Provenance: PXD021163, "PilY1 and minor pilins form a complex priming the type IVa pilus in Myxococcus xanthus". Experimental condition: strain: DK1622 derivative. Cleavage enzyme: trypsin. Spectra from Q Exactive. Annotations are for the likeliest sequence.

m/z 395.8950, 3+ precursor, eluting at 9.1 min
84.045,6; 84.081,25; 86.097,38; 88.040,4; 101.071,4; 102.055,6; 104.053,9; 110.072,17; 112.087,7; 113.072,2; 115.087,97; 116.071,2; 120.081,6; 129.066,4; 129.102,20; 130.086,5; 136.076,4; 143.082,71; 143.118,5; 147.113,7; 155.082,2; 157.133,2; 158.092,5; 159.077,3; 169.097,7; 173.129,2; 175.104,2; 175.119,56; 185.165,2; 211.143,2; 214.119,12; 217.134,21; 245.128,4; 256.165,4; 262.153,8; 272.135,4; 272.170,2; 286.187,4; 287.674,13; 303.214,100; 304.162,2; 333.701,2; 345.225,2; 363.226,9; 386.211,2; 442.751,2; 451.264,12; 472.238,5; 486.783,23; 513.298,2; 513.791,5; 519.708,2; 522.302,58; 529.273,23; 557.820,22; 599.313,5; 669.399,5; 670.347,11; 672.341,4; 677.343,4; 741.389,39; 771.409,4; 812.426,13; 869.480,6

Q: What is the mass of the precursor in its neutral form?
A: Computed: 1184.663 Da. Method: (m/z − 1.00728) × 3.

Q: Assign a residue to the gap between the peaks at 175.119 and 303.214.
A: The residue matching the gap of 128.095 is lysine (K), residue mass 128.095.

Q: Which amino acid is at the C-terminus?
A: Arginine, written R.

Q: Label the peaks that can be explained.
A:
mz,ion
175.12,y1 +R
303.21,y2 +K
287.67,y4 2+ +RD
451.26,y7 2+ +LVD
486.78,y8 2+ +A
522.30,y9 2+ +A
557.82,y10 2+ +A
143.08,b2 +AA
214.12,b3 +A
158.09,y1-NH3
286.19,y2-NH3
672.34,y5-NH3
771.41,y6-NH3
386.21,y6-NH3 2+
442.75,y7-NH3 2+
513.30,y9-H2O 2+
513.79,y9-NH3 2+
115.09,a2
256.17,internal AAL
272.14,internal DR
84.08,K-NH3 immonium
86.10,L/I immonium
88.04,D immonium
112.09,R-NH3 immonium

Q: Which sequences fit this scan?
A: AAAALVDRDKR (prob. 0.99)

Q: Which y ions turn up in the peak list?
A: y1, y2, y4, y7, y8, y9 and y10.